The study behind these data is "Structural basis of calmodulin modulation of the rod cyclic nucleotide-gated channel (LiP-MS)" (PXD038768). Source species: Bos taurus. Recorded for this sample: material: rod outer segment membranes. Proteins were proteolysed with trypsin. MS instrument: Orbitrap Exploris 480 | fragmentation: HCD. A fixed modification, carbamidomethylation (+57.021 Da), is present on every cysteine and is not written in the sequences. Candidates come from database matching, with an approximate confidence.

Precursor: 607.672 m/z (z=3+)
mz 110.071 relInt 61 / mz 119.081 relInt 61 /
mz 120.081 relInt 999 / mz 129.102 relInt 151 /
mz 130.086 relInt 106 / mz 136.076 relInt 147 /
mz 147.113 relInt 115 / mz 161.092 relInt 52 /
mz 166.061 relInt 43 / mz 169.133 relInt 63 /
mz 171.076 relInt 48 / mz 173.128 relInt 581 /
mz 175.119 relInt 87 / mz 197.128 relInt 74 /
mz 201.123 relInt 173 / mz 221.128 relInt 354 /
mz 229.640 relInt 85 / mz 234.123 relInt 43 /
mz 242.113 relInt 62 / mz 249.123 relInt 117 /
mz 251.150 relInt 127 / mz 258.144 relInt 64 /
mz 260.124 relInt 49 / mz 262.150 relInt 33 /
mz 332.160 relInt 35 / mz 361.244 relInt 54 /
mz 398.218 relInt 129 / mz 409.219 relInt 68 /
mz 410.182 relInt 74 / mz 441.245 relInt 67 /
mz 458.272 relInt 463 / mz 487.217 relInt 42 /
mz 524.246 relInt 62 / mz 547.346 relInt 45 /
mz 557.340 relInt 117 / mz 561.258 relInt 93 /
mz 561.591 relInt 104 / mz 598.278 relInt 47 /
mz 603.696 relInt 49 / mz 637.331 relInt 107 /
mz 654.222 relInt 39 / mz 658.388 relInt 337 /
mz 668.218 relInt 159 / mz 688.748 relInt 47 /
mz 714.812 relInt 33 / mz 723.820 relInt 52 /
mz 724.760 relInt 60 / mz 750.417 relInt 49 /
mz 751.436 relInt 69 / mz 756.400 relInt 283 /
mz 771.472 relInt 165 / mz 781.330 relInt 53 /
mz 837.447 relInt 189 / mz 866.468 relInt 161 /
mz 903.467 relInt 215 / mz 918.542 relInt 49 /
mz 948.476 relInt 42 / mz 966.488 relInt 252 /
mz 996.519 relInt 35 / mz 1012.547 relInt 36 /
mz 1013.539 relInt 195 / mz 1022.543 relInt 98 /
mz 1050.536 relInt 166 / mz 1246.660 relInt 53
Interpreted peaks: 175.119 is y1, 262.150 is y2, 458.272 is y4, 229.640 is y4(2+), 557.340 is y5, 658.388 is y6, 771.472 is y7, 918.542 is y8, 756.400 is b7, 903.467 is b8, 1050.536 is b9, 441.245 is y4-NH3, 221.128 is y4-NH3(2+), 1246.660 is b11-H2O, 1022.543 is a9, 169.133 is int(VP-CO), 173.128 is int(TV-CO), 197.128 is int(VP), 201.123 is int(TV), 120.081 is F immonium
Candidate: LRVGQSDFFLTVPVSR
Certainty: 99%
Molecular formula: C83H133N23O23 | Monoisotopic mass: 1819.9945 Da | Explained intensity: 55% | Bond coverage: 8 of 15 | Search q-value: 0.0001 | Protein match: Retinol-binding protein 3 (RBP3, P12661) | Protein's organism: Bos taurus | Neutral mass: 1819.994 Da | Stretches of unproven order: L1-D7, P13-V14
Probably co-isolated: TFESLLDFSR (2+, m/z 607.81): 249.123 is b2, 409.219 is y3, 524.246 is y4, 637.331 is y5, 750.417 is y6, 837.447 is y7, 966.488 is y8